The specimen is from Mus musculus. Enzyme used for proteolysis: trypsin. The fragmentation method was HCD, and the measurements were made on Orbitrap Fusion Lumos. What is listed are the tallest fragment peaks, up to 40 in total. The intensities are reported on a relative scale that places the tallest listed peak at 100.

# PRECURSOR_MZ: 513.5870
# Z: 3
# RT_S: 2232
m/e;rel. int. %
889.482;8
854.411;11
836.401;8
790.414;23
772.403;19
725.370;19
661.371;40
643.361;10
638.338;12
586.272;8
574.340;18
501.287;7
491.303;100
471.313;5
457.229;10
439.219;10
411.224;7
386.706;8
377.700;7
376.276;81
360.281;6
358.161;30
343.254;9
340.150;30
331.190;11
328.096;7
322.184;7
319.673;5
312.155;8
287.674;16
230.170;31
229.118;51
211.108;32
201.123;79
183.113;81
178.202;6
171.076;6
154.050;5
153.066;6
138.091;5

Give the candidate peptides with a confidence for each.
{"EVEVEVESM[Oxidation]DK[TMT6plex]": "99%"}

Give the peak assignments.
y1 (376.276); y2 (491.303); y3 (638.338); y3(2+) (319.673); y4 (725.370); y5 (854.411); b2 (229.118); b3 (358.161); b4 (457.229); b5 (586.272); y3-64 (574.340); y3-64(2+) (287.674); y4-64 (661.371); y5-64 (790.414); y5-18 (836.401); y6-64 (889.482); b2-18 (211.108); b3-18 (340.150); b4-18 (439.219); a2 (201.123); intact tag (230.170)